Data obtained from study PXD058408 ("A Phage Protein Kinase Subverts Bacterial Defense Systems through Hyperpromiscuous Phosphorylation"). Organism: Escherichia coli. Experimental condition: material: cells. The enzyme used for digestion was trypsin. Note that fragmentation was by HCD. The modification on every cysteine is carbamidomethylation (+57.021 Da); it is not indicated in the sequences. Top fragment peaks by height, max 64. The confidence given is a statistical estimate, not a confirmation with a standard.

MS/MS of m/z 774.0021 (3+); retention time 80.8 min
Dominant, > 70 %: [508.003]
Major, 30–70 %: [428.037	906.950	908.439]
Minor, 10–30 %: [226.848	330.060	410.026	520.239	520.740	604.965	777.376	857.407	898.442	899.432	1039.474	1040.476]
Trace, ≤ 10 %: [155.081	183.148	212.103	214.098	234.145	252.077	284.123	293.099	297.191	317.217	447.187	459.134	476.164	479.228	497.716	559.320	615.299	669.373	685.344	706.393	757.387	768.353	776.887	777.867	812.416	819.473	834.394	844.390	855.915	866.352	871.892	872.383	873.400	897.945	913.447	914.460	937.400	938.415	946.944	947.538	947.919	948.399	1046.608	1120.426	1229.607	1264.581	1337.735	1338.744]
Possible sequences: {"PGEYMTAFEDEHGTYIMNSK": "moderate, 80%"}
Neutral mass: 2318.984 Da
Fragment ions:
ion	m/z
b2	155.081
y2	234.145
b3	284.123
b4	447.187
y4	479.228
y15++	871.892
y8	913.447
y16++	937.400